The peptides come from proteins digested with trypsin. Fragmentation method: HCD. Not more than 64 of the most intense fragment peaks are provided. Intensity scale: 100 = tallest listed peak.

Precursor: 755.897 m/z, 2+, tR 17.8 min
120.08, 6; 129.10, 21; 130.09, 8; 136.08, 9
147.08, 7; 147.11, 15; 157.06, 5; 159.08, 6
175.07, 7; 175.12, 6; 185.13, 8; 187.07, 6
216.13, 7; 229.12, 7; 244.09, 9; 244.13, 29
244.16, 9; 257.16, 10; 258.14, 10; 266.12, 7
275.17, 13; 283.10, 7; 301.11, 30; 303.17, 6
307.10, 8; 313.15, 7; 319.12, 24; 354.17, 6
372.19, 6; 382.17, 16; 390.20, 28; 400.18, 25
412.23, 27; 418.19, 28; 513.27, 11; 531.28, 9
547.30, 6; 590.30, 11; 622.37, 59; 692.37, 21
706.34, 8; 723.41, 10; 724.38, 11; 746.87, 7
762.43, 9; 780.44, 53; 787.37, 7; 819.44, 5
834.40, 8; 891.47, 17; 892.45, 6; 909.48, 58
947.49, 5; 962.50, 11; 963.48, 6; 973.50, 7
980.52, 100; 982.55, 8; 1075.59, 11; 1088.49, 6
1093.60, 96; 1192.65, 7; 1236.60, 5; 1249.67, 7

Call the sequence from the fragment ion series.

The 2+ precursor at m/z 755.897 corresponds to a neutral mass of 1509.779 Da.

y ions in order from the C-terminus, measured from water plus a proton (19.018):
y1 147.11: +128.09 = K
y2 275.17: +128.06 = Q
y3 412.23: +137.06 = H
y5 622.37: +210.14 = a gap (could be L/I + P, in either order)
y6 723.41: +101.04 = T
y7 780.44: +57.03 = G
y8 909.48: +129.04 = E
y9 980.52: +71.04 = A
y10 1093.60: +113.08 = L/I
y11 1192.65: +99.05 = V
Difference between MH+ and the last y ion: 318.14 = an unread stretch

Take a proton (1.007) as the start and read the b series from the N-terminus:
b2 175.07: +174.06 = a mass that would fit S + S
b4 319.12: +144.05 = a gap (could be G + S, in either order)
b5 418.19: +99.07 = V
b6 531.28: +113.09 = L/I
b? 1236.60: +705.32 = an unread stretch
From the end of the b ladder to the whole peptide (MH+, less water): 256.18 = a mass that would fit K + K

Reading, N- to C-terminus: {174.06}{144.05}VLAEGT{210.14}HQK (unresolved stretches are given as masses). Any L could be I.

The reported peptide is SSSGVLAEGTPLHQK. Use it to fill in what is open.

- SS: calculated 174.064, observed 174.06
- SG: calculated 144.053, observed 144.05
- PL: calculated 210.137, observed 210.14
Whole peptide: calculated 1509.779 Da, measured 1509.779.

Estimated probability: 0.99
Peaks accounted for: 129.10 is y_1-H2O, 130.09 is y_1-NH3, 147.08 is a_2, 147.11 is y_1, 157.06 is b_2-H2O, 159.08 is internal-GT, 175.07 is b_2, 185.13 is internal-LA, 187.07 is internal-EG, 244.09 is b_3-H2O, 244.13 is internal-SGV, 257.16 is y_2-H2O, 258.14 is y_2-NH3, 266.12 is internal-HQ, 275.17 is y_2, 301.11 is b_4-H2O, 319.12 is b_4, 390.20 is a_5, 400.18 is b_5-H2O, 412.23 is y_3, 418.19 is b_5, 513.27 is b_6-H2O, 531.28 is b_6, 547.30 is y_10++, 622.37 is y_5, 723.41 is y_6, 762.43 is y_7-H2O, 780.44 is y_7, 891.47 is y_8-H2O, 892.45 is y_8-NH3, 909.48 is y_8, 962.50 is y_9-H2O, 963.48 is y_9-NH3, 980.52 is y_9, 1075.59 is y_10-H2O, 1093.60 is y_10, 1192.65 is y_11, 1236.60 is b_13